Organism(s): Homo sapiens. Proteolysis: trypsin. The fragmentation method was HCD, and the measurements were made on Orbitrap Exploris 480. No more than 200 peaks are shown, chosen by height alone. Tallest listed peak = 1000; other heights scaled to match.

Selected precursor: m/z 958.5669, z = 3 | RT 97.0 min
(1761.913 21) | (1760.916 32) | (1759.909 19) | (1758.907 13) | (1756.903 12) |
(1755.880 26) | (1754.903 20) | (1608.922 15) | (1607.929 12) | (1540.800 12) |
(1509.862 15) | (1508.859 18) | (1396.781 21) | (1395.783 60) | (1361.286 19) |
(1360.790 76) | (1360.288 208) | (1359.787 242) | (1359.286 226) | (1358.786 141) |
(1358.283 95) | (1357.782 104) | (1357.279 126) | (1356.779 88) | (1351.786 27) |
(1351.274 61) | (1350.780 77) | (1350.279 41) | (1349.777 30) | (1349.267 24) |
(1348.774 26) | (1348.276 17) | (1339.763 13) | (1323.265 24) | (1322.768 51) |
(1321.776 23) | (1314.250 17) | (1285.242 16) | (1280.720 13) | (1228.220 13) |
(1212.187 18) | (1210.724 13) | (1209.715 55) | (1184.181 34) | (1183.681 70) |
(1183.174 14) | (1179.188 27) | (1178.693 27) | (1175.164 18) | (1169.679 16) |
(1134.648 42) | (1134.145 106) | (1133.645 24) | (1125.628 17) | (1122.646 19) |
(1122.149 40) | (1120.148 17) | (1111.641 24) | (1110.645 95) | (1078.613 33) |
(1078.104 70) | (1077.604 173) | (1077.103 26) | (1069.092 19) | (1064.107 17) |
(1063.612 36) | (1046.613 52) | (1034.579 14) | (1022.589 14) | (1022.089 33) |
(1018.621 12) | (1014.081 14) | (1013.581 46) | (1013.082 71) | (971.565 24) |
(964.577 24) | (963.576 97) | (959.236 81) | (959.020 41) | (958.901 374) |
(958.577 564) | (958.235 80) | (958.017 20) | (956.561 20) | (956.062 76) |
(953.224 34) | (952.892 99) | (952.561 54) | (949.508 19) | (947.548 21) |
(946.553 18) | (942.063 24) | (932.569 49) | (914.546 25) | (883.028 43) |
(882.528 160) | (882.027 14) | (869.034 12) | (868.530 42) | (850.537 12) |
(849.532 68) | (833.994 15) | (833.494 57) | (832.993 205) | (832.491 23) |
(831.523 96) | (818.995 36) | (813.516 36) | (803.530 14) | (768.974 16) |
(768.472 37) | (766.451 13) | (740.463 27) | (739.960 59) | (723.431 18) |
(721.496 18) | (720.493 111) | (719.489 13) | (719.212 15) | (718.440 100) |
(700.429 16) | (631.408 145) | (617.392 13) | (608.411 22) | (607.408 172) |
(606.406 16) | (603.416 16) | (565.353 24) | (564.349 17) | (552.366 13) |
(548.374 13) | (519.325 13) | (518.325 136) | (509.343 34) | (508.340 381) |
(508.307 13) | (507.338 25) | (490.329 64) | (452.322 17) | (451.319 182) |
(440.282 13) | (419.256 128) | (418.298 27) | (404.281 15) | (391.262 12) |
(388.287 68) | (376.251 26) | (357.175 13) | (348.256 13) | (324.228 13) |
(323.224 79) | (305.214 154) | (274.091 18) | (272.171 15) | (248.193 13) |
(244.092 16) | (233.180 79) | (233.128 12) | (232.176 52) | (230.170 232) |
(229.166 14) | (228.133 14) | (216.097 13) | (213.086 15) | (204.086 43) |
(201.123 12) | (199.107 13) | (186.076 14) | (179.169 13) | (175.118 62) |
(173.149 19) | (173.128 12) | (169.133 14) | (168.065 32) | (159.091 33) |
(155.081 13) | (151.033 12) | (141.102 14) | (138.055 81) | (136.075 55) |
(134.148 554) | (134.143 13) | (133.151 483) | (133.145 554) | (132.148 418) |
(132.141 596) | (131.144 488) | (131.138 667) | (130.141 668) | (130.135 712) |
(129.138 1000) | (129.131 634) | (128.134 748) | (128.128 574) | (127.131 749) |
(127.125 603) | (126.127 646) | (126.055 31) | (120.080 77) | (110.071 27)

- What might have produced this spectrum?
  {"[TMTpro]-NVLSLTNK[TMTpro]GEVFNELVGK[TMTpro]": "high, 99%"}

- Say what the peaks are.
  F immonium = 120.080, tag reporter = 126.127, tag reporter = 127.125, tag reporter = 127.131, tag reporter = 128.128, tag reporter = 128.134, tag reporter = 129.131, tag reporter = 129.138, tag reporter = 130.135, tag reporter = 130.141, tag reporter = 131.138, tag reporter = 131.144, tag reporter = 132.141, tag reporter = 132.148, tag reporter = 133.145, tag reporter = 133.151, tag reporter = 134.143, tag reporter = 134.148, int LS-CO = 173.128, int LS = 201.123, int TN = 216.097, int NE = 244.092, whole tag = 305.214, int NEL = 357.175, a1 = 391.262, b1 = 419.256, y1 = 451.319, y1 isotope = 452.322, a2 = 490.329, y2 = 508.340, y2 isotope = 509.343, b2 = 518.325, b2 isotope = 519.325, a3 = 603.416, y3 = 607.408, y3 isotope = 608.411, b3 = 631.408, b4-H2O = 700.429, b4 = 718.440, y4 = 720.493, y4 isotope = 721.496, b8²⁺ = 739.960, b8²⁺ isotope = 740.463, b9²⁺ = 768.472, b9²⁺ isotope = 768.974, a5 = 803.530, b5-H2O = 813.516, b5 = 831.523, b10²⁺ = 832.993, b10²⁺ isotope = 833.494, b10²⁺ 2nd isotope = 833.994, y5 = 849.532, y5 isotope = 850.537, b11²⁺ = 882.528, b11²⁺ isotope = 883.028, y11²⁺ = 914.546, b6 = 932.569, y6-NH3 = 946.553, b12-NH3²⁺ = 947.548, p-H2O³⁺ = 952.561, p-H2O³⁺ isotope = 952.892, p-H2O³⁺ 2nd isotope = 953.224, b12²⁺ = 956.062, b12²⁺ isotope = 956.561, y6 = 963.576, y6 isotope = 964.577, y12²⁺ = 971.565, b13²⁺ = 1013.082, b13²⁺ isotope = 1013.581, b13²⁺ 2nd isotope = 1014.081, a7 = 1018.621, y13²⁺ = 1022.089, y13²⁺ isotope = 1022.589, b7 = 1046.613, b14-NH3²⁺ = 1069.092, b14²⁺ = 1077.604, b14²⁺ isotope = 1078.104, b14²⁺ 2nd isotope = 1078.613, y7 = 1110.645, y7 isotope = 1111.641, y15²⁺ = 1122.149, y15²⁺ isotope = 1122.646, b15-NH3²⁺ = 1125.628, b15²⁺ = 1134.145, b15²⁺ isotope = 1134.648, y16-H2O²⁺ = 1169.679, b16-NH3²⁺ = 1175.164, y16²⁺ = 1178.693, y16²⁺ isotope = 1179.188, b16²⁺ = 1183.681, b16²⁺ isotope = 1184.181, y8 = 1209.715, y8 isotope = 1210.724, b17²⁺ = 1212.187, y17²⁺ = 1228.220, y10 = 1395.783, y10 isotope = 1396.781